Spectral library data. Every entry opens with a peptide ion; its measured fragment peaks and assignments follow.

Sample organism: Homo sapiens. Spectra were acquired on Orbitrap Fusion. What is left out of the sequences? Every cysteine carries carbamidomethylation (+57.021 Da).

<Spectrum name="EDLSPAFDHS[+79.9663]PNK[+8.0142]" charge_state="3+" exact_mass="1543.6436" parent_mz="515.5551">
<Mz>120.080 129.102 136.061 136.074 137.058 137.103 137.116 141.102 152.057 155.127 157.097 161.059 169.097 173.128 181.061 183.112 185.092 192.077 199.072 201.123 212.102 216.088 217.084 227.066 234.099 238.117 245.077 256.130 269.169 294.146 296.115 312.050 312.153 333.191 340.150 366.224 381.179 402.773 409.172 427.183 431.196 453.220 466.696 492.745 493.237 501.750 502.246 545.267 550.739 572.307 590.834 594.256 599.845 637.277 670.295 679.879 687.336 834.402 848.386 849.350 905.440 932.398 1002.496 1003.434</Mz>
<y>5.2 3.8 100.0 4.6 3.5 3.0 11.2 8.7 13.6 5.0 4.0 2.1 6.8 4.6 6.0 2.4 3.6 3.3 5.7 8.4 2.3 19.5 3.9 6.4 3.3 2.2 4.6 3.7 2.1 4.9 3.2 2.3 2.8 2.2 2.3 9.7 3.7 2.2 2.7 6.4 3.8 2.6 2.3 3.7 2.9 20.2 6.0 7.7 12.1 7.5 2.5 4.4 2.2 4.3 3.0 2.4 5.3 8.7 2.1 2.1 8.9 2.8 2.3 3.8</y>
<ion>"imm(F)" "" "" "" "" "" "y1-H2O" "" "" "y1" "" "" "" "" "" "" "" "" "" "" "" "" "a2" "b2-H2O" "" "SPA-H2O internal" "b2" "SPA internal" "y2" "" "" "" "" "" "b3-H2O" "y3" "" "" "" "b4-H2O" "PAFD internal" "y8-H3PO4++" "y7++" "" "" "y9-H3PO4++" "y9-H3PO4++ M+1" "y10-H3PO4++" "y9++" "y5-H3PO4" "" "y10++" "" "" "y5" "" "y6-H3PO4" "y7-H3PO4" "" "" "y8-H3PO4" "y7" "y9-H3PO4" "y8"</ion>
</Spectrum>
Conf.: confident

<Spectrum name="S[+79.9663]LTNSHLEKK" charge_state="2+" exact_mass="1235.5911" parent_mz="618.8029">
<Mz>129.102 130.086 136.061 137.116 147.113 152.057 155.118 173.128 173.497 175.119 192.077 216.088 225.098 240.134 253.094 257.198 266.152 275.208 284.161 353.181 380.193 386.242 404.252 452.230 467.224 469.758 470.254 478.764 485.235 496.763 505.765 517.332 525.797 532.790 552.297 553.279 560.810 561.305 564.252 569.315 569.815 581.267 594.300 595.313 605.280 622.296 654.393 690.370 707.381 718.365 735.380 741.426 828.420 829.367 836.419 837.452 846.408 847.404 855.468 864.422 956.518 974.484 992.521 1010.529</Mz>
<y>33.8 11.8 10.7 3.7 22.0 3.0 9.6 7.2 3.7 2.4 1.8 1.9 2.4 9.7 5.2 4.1 2.1 19.3 4.5 3.1 2.1 2.9 6.5 2.4 2.7 4.3 3.2 9.9 3.9 3.4 3.0 5.2 2.0 2.1 9.3 2.1 21.6 23.9 1.8 6.9 100.0 2.6 3.5 2.2 2.0 9.2 5.4 2.2 5.7 3.3 12.1 7.4 2.1 2.1 5.3 3.3 2.5 3.7 11.5 19.2 8.1 2.7 11.3 6.1</y>
<ion>"y1-H2O" "y1-NH3" "" "" "y1" "" "" "" "" "" "" "" "SH internal" "" "a2" "y2-H2O" "" "y2" "b3-H3PO4" "" "HLE internal" "y3-H2O" "y3" "NSHL internal" "SHLE internal" "y8-H2O++" "y8-NH3++" "y8++" "b5-H3PO4" "b9-H3PO4++" "" "y4" "" "" "" "" "" "" "" "" "precursor-H3PO4++" "" "" "" "" "b6-H3PO4" "y5" "" "" "" "b7-H3PO4" "y6" "" "" "" "y7-H2O" "" "" "y7" "b8-H3PO4" "y8" "" "b9-H3PO4" ""</ion>
</Spectrum>
Conf.: confident

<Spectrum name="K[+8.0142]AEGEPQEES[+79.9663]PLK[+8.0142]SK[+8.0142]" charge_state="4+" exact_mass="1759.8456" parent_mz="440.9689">
<Mz>129.102 130.049 130.086 136.062 137.103 137.116 147.114 155.127 167.082 173.128 173.495 181.097 190.144 201.126 208.153 209.092 219.137 224.148 226.119 241.083 242.159 250.119 251.149 274.165 278.114 287.659 294.706 311.647 316.115 319.186 329.216 337.198 360.256 375.206 378.270 379.163 380.881 384.734 392.746 393.736 394.220 407.156 449.256 458.260 477.252 477.905 483.903 487.237 491.355 495.270 504.773 505.258 508.206 513.284 513.779 523.263 536.204 553.303 588.410 619.329 620.324 637.345 657.435 768.462</Mz>
<y>25.7 10.3 8.7 12.7 14.0 100.0 12.5 18.5 8.9 50.0 21.1 9.6 8.2 13.0 13.3 7.3 6.7 18.1 19.6 13.0 50.5 9.9 7.1 6.4 6.6 6.4 6.8 13.2 8.4 13.8 9.1 15.9 10.3 19.1 27.6 6.8 17.8 20.5 10.6 6.4 30.2 8.7 45.5 6.5 6.8 8.8 7.6 10.7 10.0 9.6 17.9 26.2 7.6 13.0 51.8 46.2 9.1 6.4 17.4 10.3 6.5 8.1 6.7 6.2</y>
<ion>"" "" "" "" "" "y1-H2O" "" "y1" "" "" "" "" "b2-H2O" "" "b2" "" "" "y2-H2O" "" "" "y2" "" "" "" "" "" "y5++" "" "EGE internal" "b3-H2O" "y6-H3PO4++" "b3" "y3-H2O" "" "y3" "" "" "" "" "y7-H3PO4++" "b4" "" "" "y8-H3PO4++" "" "" "" "" "y4" "a5" "" "b5-H2O" "" "" "" "b5" "" "" "y5" "" "b6" "" "y6-H3PO4" ""</ion>
</Spectrum>
Conf.: confident